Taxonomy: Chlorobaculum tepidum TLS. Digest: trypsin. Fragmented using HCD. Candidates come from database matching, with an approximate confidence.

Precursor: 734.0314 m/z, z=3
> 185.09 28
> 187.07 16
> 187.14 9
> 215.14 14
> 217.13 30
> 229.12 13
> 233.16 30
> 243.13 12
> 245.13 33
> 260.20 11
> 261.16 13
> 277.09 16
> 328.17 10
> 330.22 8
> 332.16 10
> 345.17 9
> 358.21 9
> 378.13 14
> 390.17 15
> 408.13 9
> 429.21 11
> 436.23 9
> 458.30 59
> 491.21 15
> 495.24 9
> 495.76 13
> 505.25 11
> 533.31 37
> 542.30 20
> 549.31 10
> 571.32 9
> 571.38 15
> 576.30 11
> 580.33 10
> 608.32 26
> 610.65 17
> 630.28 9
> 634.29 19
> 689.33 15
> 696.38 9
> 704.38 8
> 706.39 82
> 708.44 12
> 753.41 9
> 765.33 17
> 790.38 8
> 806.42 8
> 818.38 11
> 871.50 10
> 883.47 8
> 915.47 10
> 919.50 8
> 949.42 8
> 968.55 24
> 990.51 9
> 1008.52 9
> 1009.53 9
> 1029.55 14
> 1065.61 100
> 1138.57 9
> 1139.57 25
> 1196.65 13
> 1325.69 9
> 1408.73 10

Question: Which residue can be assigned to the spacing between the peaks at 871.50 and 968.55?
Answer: For a gap of 97.05, the match is proline (P), with residue mass 97.05.

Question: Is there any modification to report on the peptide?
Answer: Yes, modified as follows: oxidation on M8.

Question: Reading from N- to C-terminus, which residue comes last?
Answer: Lysine (K)

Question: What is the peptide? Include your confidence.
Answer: GEPSPFIM(+15.99)EMPPYHLPTLK - 99%

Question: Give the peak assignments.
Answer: 187.07 b_2; 260.20 y_2; 332.16 internal SPF; 358.21 internal PFI; 390.17 internal IM(+15.99)E; 408.13 internal M(+15.99)EM; 429.21 internal PSPF; 458.30 y_4; 495.24 internal PPYH; 505.25 internal PFIM(+15.99); 533.31 y_9 2+; 542.30 internal PSPFI; 571.38 y_5; 608.32 internal PPYHL; 634.29 internal PFIM(+15.99)E; 689.33 internal PSPFIM(+15.99); 708.44 y_6; 765.33 internal PFIM(+15.99)EM; 871.50 y_7; 883.47 y_15-CH4SO 2+; 915.47 y_15 2+; 968.55 y_8; 1065.61 y_9; 1196.65 y_10; 1325.69 y_11; 1408.73 y_12-CH4SO

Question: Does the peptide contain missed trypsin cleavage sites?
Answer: Zero.

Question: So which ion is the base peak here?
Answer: m/z 1065.61: y_9, the last 9 residues (PPYHLPTLK), charge 1+.

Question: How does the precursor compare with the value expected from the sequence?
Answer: Error -0.9 ppm vs. calculated m/z 734.0321.

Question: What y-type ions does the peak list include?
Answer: y2, y4, y5, y6, y7, y8, y9, y10, y11 and y15.